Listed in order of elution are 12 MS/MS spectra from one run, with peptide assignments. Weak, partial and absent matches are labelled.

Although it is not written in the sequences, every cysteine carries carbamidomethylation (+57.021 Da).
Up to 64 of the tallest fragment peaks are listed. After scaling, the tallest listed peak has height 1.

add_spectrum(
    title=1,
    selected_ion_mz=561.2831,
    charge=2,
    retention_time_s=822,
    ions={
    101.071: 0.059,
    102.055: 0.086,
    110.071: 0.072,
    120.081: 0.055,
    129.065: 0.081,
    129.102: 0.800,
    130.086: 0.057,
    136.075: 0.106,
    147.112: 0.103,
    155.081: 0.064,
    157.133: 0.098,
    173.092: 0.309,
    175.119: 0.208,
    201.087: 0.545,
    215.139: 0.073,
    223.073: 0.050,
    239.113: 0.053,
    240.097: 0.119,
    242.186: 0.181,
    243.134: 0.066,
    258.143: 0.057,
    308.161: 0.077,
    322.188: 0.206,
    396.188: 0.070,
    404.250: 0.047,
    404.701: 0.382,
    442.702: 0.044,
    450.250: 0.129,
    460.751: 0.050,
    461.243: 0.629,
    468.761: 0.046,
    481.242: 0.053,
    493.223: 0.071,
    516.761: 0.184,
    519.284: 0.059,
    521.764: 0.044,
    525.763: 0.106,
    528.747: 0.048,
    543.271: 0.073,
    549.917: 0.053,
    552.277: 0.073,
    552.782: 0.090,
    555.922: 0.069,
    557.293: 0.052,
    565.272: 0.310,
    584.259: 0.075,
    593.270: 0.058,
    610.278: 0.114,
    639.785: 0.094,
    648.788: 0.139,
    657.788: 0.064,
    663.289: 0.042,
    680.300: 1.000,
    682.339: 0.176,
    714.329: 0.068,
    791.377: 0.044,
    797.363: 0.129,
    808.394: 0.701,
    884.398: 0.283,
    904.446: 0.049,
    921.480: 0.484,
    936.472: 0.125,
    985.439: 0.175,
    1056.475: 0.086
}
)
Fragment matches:
y5	680.30
y6	808.39
y7^2	461.24
b2	201.09
y7	921.48
y6^2	404.70
y4	565.27
a2	173.09
y1	175.12
y2	322.19
y8-H2O^2	516.76
int(LK)	242.19
y3	450.25
y8^2	525.76
p-H2O^2+i	552.78
imm E	102.06
int(EL-CO)	215.14
p-H2O^2	552.28
y6-NH3^2	396.19
int(EL)	243.13
imm Q	101.07
imm F	120.08
b5	557.29
y7-NH3	904.45
Potential peptides:
- AELKDN[Deamidated]QFR (good)
Calculated monoisotopic mass: 1120.5513 Da; Intensity explained: 60%; Observed mass: 1120.552 Da

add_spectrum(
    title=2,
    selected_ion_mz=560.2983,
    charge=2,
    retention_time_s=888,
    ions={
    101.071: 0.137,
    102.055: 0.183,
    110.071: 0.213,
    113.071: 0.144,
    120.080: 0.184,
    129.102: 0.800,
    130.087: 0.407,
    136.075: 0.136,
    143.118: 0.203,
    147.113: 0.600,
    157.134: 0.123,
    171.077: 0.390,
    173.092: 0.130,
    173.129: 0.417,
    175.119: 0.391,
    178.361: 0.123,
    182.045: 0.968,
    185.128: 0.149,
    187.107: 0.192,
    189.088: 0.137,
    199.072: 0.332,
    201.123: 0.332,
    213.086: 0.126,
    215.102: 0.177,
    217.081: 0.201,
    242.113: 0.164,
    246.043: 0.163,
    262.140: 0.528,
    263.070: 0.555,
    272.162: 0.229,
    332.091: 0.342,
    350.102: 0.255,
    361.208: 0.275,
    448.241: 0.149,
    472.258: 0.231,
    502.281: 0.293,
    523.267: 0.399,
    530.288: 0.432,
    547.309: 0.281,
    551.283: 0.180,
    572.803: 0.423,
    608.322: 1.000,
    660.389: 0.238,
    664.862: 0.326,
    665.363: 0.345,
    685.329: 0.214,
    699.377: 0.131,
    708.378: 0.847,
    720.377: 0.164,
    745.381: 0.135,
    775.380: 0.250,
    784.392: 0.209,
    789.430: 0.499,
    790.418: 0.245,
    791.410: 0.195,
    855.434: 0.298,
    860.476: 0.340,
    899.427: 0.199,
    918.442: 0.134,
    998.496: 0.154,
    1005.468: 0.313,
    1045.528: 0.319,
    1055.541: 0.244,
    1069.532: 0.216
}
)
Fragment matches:
y1-H2O	129.10
y1	147.11
y7	789.43
y5-NH3	530.29
y1-NH3	130.09
y8	860.48
y2-NH3	201.12
y5	547.31
y6	660.39
y9-H2O^2	472.26
imm E	102.06
b3-H2O	242.11
y4	448.24
Potential peptides:
- ASTAEIVETAK (firm)
Calculated monoisotopic mass: 1118.5819 Da; Intensity explained: 24%; Observed mass: 1118.582 Da

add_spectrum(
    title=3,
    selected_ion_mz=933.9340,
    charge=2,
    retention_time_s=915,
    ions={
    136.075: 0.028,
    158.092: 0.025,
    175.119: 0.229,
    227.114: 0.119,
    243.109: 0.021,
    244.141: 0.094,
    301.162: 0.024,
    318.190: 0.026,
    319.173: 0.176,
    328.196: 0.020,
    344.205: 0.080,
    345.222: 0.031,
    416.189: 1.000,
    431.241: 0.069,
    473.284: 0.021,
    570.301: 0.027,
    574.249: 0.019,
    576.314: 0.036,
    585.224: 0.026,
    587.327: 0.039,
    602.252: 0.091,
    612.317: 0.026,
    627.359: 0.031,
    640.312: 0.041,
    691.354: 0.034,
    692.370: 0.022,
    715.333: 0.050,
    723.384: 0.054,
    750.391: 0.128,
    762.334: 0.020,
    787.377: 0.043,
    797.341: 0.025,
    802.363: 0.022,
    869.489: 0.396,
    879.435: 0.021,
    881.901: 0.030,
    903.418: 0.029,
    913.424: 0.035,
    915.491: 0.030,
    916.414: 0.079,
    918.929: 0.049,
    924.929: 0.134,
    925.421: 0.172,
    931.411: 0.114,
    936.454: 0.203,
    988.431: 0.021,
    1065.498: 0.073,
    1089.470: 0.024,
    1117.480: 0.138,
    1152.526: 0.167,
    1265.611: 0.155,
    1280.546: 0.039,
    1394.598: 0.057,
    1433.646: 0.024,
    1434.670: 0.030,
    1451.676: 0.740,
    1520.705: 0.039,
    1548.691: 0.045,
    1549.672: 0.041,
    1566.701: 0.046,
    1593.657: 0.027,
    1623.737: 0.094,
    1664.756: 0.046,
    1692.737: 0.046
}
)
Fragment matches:
b4	416.19
y13	1451.68
y1	175.12
y8	936.45
p-NH3^2	925.42
y10	1152.53
y11	1265.61
b11	1117.48
p-H2O^2	924.93
y6	750.39
b2-NH3	227.11
b9	931.41
b2	244.14
y15	1623.74
b6	602.25
y9	1065.50
b13	1394.60
b7	715.33
a16	1664.76
b16	1692.74
y14	1566.70
y14-H2O	1548.69
y14-NH3	1549.67
y5	587.33
b12	1280.55
y3	345.22
y16-NH3^2	881.90
a9	903.42
imm Y	136.08
y5-NH3	570.30
b6-NH3	585.22
b15^2	797.34
y1-NH3	158.09
b3	301.16
b8	802.36
y4	473.28
int(NQ)	243.11
b10	988.43
y7	879.44
y3-NH3	328.20
Potential peptides:
- SRGN[Deamidated]GELSEGEYNQAVR (firm)
Calculated monoisotopic mass: 1865.8504 Da; Intensity explained: 76%; Observed mass: 1865.853 Da

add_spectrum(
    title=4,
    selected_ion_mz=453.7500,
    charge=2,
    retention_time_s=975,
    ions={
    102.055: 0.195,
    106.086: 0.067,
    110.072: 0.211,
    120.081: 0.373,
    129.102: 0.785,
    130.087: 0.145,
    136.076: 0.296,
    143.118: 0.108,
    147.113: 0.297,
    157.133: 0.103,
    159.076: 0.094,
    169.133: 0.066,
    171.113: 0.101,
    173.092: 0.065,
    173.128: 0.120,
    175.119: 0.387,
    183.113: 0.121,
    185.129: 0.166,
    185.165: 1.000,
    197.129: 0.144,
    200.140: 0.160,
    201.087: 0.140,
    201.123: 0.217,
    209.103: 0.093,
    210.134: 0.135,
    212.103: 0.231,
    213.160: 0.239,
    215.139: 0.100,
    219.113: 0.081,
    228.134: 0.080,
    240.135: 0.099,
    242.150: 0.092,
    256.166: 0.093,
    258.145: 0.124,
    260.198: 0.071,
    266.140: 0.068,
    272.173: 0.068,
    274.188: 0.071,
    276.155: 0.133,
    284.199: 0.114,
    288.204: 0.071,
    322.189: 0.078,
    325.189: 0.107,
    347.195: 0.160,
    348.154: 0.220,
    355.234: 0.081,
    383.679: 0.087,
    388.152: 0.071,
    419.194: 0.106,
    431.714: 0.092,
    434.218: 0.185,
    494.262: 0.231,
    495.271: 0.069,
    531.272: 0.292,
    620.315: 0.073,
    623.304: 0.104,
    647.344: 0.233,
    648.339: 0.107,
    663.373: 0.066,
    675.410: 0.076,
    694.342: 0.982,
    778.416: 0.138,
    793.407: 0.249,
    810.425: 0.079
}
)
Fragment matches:
a2	185.17
y6	694.34
y1-H2O	129.10
imm F	120.08
y1	147.11
y7	793.41
b2	213.16
y4	494.26
int(AQ[Deamidated]F)	348.15
imm E	102.06
y3	347.20
y1-NH3	130.09
y2	276.16
y2-H2O	258.15
b3	284.20
int(AQ[Deamidated]FA)	419.19
y5	623.30
Potential peptides:
- LVAQ[Deamidated]FAEK (firm)
Calculated monoisotopic mass: 905.4858 Da; Intensity explained: 49%; Observed mass: 905.485 Da

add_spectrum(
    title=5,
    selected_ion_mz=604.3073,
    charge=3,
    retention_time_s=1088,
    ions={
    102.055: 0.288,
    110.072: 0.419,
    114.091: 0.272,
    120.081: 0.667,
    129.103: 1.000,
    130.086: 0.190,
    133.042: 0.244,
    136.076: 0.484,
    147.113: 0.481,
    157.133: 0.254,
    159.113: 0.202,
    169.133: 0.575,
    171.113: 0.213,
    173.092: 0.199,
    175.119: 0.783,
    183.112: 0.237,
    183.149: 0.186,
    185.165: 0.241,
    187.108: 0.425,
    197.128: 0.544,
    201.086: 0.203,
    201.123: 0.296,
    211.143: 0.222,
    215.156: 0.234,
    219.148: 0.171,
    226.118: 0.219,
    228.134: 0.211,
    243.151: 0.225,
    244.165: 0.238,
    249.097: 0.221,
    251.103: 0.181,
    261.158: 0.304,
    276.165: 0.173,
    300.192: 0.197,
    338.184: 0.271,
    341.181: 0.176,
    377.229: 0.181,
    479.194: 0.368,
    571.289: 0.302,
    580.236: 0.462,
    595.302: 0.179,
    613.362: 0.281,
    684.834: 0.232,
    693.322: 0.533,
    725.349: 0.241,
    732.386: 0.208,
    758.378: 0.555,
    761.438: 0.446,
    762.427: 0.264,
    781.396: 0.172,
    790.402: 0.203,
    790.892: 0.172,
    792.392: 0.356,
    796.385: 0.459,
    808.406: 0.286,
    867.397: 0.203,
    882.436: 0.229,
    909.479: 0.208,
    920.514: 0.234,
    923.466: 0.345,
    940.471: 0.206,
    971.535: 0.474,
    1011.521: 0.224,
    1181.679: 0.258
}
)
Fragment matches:
y1	175.12
imm F	120.08
a2	169.13
b2	197.13
imm Y	136.08
imm H	110.07
y8-NH3	923.47
y15^3	571.29
imm E	102.06
y12^2	684.83
y9	1011.52
y2	276.17
Potential peptides:
- VPVFYGHAEAVHVETR (fair)
- SFQIGADNGEAVM[Oxidation]LTLK picked at isotope +1 (speculative)
Observed mass: 1809.900 Da

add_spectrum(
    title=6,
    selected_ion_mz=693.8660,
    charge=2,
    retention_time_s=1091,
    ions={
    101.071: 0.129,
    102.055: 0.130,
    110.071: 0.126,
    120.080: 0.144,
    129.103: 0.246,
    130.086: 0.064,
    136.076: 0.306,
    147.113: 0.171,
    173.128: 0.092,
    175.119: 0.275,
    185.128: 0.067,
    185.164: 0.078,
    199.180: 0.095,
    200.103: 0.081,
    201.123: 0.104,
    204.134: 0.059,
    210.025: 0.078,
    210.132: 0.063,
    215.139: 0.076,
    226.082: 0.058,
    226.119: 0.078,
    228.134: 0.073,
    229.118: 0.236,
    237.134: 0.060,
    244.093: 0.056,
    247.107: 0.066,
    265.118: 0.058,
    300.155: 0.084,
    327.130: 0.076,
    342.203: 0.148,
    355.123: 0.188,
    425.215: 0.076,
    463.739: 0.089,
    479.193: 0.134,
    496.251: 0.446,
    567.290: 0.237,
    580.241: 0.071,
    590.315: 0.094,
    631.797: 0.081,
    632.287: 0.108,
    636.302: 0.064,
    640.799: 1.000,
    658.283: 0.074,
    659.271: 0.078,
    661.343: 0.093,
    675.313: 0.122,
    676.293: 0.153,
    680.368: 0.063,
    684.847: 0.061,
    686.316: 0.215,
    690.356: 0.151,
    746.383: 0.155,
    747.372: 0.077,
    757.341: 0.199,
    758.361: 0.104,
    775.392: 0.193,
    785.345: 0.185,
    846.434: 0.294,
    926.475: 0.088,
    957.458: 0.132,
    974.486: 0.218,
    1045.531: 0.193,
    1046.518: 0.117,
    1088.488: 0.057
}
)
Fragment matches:
y8	846.43
y1-H2O	129.10
b2	229.12
y9	974.49
y7	775.39
y10	1045.53
y1	147.11
b3	342.20
y9-NH3	957.46
imm Q	101.07
a2	201.12
y7-NH3	758.36
y5	590.32
y6	661.34
int(DLA)	300.16
y1-NH3	130.09
p-H2O^2	684.85
Potential peptides:
- LDLAQANASDQLK (firm)
Calculated monoisotopic mass: 1385.7151 Da; Intensity explained: 29%; Observed mass: 1385.717 Da

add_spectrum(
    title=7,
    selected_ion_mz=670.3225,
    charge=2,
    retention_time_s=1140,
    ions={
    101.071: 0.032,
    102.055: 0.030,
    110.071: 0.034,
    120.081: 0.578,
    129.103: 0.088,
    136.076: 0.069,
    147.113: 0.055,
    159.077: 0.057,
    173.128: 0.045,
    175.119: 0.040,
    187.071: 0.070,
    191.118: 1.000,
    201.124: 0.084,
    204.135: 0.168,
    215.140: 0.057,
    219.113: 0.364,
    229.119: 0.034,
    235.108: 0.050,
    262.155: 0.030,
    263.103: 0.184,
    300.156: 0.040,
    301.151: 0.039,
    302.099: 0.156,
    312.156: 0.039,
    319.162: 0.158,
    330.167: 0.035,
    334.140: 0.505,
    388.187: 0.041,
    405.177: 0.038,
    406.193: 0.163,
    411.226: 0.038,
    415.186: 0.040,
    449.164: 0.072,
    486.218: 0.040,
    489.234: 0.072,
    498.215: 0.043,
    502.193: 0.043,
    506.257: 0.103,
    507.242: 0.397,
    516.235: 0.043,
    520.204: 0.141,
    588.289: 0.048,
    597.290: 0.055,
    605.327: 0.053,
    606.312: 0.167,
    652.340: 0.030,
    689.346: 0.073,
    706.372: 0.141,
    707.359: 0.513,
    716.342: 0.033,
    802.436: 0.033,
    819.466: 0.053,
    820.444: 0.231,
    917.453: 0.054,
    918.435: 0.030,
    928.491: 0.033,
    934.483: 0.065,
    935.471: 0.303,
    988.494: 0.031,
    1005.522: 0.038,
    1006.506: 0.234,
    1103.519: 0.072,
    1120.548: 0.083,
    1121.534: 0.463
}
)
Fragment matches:
a2	191.12
imm F	120.08
y7	707.36
b3	334.14
y11	1121.53
y5	507.24
b2	219.11
y9	935.47
y10	1006.51
y8	820.44
int(FD)	263.10
y2	204.14
y6	606.31
y4	406.19
y3	319.16
int(DAD)	302.10
b5	520.20
y1-H2O	129.10
int(TV)	201.12
y7-H2O	689.35
y5-H2O	489.23
int(FDAD)	449.16
y11-H2O	1103.52
int(DA)	187.07
int(DA-CO)	159.08
int(IT)	215.14
y1	147.11
y9-H2O	917.45
int(FD-CO)	235.11
int(TV-CO)	173.13
b5-H2O	502.19
y4-H2O	388.19
int(ADI)	300.16
int(DADI)	415.19
y3-H2O	301.15
int(DIT-H2O)	312.16
b4	405.18
int(DIT)	330.17
int(DI)	229.12
y8-H2O	802.44
y10-H2O	988.49
y9-NH3	918.44
Potential peptides:
- AFDADITVTSN[Deamidated]GK (firm)
Calculated monoisotopic mass: 1338.6303 Da; Intensity explained: 86%; Observed mass: 1338.630 Da

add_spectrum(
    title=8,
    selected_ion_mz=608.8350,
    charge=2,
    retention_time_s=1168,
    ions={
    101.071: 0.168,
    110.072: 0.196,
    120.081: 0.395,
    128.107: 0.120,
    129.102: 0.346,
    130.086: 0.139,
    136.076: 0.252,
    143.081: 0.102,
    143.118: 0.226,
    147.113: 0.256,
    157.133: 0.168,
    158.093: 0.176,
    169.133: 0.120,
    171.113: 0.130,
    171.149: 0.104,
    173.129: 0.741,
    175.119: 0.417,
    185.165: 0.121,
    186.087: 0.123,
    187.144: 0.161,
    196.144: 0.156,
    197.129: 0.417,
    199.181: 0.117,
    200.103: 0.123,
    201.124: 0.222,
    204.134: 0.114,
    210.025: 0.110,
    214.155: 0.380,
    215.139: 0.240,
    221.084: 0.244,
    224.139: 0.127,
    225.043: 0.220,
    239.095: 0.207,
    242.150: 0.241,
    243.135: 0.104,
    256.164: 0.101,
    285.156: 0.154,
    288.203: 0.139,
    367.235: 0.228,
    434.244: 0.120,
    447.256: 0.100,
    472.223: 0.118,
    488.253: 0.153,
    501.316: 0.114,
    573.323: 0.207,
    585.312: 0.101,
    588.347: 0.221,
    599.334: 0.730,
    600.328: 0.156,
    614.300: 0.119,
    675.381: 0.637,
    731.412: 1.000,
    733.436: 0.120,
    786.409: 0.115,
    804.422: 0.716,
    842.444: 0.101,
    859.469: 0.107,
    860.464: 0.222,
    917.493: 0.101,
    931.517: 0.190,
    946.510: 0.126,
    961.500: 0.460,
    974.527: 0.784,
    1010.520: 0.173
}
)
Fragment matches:
y10	974.53
p-H2O^2	599.33
y8	804.42
y7	675.38
y1	175.12
a2	214.16
b2	242.15
y6	588.35
y1-NH3	158.09
a1	101.07
y2	288.20
b2-H2O	224.14
y8-H2O	786.41
y5	501.32
Potential peptides:
- QLGLESSGGVLR picked at isotope +1 (good)
Calculated monoisotopic mass: 1214.6619 Da; Intensity explained: 33%; Observed mass: 1215.655 Da (M+1 peak)

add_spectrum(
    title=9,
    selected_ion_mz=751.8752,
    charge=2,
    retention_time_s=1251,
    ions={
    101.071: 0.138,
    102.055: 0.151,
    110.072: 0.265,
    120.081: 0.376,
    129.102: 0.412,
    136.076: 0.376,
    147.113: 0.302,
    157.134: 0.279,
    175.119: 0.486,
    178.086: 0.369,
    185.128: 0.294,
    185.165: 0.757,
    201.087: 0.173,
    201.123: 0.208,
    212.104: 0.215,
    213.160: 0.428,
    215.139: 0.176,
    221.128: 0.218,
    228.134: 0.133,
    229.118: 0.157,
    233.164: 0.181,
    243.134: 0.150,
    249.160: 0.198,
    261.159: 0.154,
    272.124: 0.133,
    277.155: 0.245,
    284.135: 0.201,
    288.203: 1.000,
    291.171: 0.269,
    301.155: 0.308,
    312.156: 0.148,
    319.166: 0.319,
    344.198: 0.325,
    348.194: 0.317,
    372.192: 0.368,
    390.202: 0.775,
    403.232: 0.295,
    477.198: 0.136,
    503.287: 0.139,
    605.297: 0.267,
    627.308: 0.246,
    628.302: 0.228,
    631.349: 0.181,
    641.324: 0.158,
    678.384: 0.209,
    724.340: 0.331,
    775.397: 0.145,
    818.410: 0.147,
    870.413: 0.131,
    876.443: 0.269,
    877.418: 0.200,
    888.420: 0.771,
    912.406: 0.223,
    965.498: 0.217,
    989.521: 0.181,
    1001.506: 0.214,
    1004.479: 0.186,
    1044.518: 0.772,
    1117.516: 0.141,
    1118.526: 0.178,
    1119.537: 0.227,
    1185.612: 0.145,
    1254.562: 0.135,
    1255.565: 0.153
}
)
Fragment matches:
y1	175.12
y8	876.44
b7	627.31
b10-H2O	912.41
y9	989.52
y11-NH3	1185.61
y7	775.40
Potential peptides:
- N[Deamidated]GGANVLTSDIPTSR (tentative)
Observed mass: 1501.736 Da

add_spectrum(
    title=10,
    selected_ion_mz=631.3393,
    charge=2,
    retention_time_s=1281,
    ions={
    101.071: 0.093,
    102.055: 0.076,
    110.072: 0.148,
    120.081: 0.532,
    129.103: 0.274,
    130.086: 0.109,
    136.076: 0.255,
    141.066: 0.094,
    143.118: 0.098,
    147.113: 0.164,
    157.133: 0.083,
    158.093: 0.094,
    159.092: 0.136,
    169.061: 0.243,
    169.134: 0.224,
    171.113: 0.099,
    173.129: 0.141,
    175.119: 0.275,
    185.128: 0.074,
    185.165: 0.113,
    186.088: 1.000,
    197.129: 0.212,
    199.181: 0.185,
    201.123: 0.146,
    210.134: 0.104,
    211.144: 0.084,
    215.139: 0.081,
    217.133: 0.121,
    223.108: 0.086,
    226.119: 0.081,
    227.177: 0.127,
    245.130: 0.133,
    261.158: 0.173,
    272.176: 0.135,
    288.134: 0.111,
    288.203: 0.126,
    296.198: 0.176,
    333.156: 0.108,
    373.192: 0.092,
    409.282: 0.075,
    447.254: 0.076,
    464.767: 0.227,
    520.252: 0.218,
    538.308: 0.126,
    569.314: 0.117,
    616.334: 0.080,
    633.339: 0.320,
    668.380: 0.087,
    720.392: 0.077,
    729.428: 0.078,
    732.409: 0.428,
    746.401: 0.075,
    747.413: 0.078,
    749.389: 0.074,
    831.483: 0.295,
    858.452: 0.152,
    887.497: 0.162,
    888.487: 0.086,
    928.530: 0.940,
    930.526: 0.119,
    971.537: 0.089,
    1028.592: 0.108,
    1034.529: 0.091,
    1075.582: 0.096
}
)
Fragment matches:
b2	186.09
y8	928.53
imm F	120.08
y6	732.41
y5	633.34
y7	831.48
y1-H2O	129.10
b2-NH3	169.06
y8^2	464.77
int(PV-CO)	169.13
y4	520.25
int(PV)	197.13
int(PVV)	296.20
y2	261.16
y1	147.11
int(FP)	245.13
y9^2	538.31
int(FP-CO)	217.13
int(PVVLC)	569.31
y1-NH3	130.09
b3	333.16
y9	1075.58
a2	158.09
int(VLC)	373.19
int(PVVLCV)	668.38
int(PVVL)	409.28
Potential peptides:
- ANFPVVLCVNK picked at isotope +1 (good)
Calculated monoisotopic mass: 1259.6696 Da; Intensity explained: 61%; Observed mass: 1260.664 Da (M+1 peak)

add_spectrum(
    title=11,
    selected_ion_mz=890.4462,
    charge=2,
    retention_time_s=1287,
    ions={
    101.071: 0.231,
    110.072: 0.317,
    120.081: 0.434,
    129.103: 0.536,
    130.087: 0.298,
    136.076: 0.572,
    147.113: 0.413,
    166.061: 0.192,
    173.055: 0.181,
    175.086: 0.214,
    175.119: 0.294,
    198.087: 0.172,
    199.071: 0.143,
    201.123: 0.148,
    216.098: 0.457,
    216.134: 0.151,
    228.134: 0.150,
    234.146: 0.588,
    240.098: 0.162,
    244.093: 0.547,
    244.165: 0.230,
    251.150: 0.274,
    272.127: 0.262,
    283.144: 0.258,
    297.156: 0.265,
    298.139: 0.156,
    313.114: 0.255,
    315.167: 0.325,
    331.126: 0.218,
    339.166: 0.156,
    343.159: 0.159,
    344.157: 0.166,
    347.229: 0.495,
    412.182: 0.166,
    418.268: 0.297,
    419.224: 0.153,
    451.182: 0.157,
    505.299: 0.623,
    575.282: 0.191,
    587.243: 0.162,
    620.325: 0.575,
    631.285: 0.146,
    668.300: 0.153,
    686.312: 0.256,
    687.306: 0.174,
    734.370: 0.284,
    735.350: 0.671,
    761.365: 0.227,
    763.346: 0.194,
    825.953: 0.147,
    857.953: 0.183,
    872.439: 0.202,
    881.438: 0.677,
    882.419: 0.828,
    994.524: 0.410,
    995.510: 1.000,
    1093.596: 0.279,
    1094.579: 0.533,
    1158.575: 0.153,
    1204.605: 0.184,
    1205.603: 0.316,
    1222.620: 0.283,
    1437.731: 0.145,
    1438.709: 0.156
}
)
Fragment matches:
y9	995.51
y8	882.42
p-H2O^2	881.44
y7	735.35
y5	505.30
y2	234.15
y6	620.33
int(DGA)	244.09
y1-H2O	129.10
y10	1094.58
y3	347.23
int(SQ)	216.10
imm F	120.08
y1	147.11
a4	315.17
y11-NH3	1205.60
y1-NH3	130.09
y4	418.27
y11	1222.62
b3	272.13
b7	686.31
imm Q	101.07
int(DGAS)	331.13
y11-H2O	1204.61
int(DG)	173.06
int(SQ-H2O)	198.09
b5-H2O	412.18
int(SQQ)	344.16
b4	343.16
b7-H2O	668.30
y2-H2O	216.13
int(QV)	228.13
int(LS)	201.12
y13	1437.73
Potential peptides:
- VDGASQQVLFN[Deamidated]DSALSK (good)
Calculated monoisotopic mass: 1778.8687 Da; Intensity explained: 65%; Observed mass: 1778.878 Da

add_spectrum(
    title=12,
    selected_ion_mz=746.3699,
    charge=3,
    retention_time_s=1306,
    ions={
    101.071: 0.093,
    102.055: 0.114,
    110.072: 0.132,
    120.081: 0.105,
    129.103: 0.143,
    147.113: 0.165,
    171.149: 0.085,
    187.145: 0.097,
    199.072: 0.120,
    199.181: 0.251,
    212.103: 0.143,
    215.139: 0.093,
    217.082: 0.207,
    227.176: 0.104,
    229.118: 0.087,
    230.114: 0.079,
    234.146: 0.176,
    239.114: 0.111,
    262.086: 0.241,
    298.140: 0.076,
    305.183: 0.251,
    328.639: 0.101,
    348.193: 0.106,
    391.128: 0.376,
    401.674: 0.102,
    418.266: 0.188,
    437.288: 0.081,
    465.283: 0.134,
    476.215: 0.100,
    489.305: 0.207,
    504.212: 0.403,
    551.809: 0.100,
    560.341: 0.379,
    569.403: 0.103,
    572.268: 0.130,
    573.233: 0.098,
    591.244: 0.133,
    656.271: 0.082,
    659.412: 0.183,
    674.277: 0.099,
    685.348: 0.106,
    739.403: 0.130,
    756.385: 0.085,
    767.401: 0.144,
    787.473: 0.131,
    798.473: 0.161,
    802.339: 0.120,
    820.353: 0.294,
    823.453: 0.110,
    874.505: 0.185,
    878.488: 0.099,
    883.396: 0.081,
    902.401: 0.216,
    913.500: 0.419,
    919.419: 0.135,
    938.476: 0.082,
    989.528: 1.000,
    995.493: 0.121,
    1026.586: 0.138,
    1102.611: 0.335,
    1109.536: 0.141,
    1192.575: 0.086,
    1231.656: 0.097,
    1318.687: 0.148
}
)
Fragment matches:
y10	989.53
b4	504.21
y6	560.34
b3	391.13
y11	1102.61
b7	820.35
y3	305.18
b2	262.09
b8-NH3	902.40
y5	489.31
int(SE)	217.08
y4	418.27
y9	874.51
y7	659.41
y2	234.15
y1	147.11
y13	1318.69
int(TQ-H2O)	212.10
y1-H2O	129.10
b8	919.42
b5	591.24
y8	787.47
int(SE-H2O)	199.07
b7-H2O	802.34
imm E	102.06
y11^2	551.81
a4	476.22
b6-H2O	674.28
b5-H2O	573.23
y12	1231.66
imm Q	101.07
int(LN[Deamidated])	229.12
int(TQ)	230.11
Potential peptides:
- M[Oxidation]NEISTQVSELN[Deamidated]SQVAALASK (firm)
Calculated monoisotopic mass: 2236.0893 Da; Intensity explained: 64%; Observed mass: 2236.088 Da

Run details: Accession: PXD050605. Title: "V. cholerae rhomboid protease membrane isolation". Sampled organism(s): Vibrio cholerae O1 biovar El Tor str. N16961. Recorded for this sample: strain: N16961; material: membrane fraction; fraction: gel band 10. Proteolytic enzyme: trypsin. Note that the instrument was Orbitrap Fusion Lumos.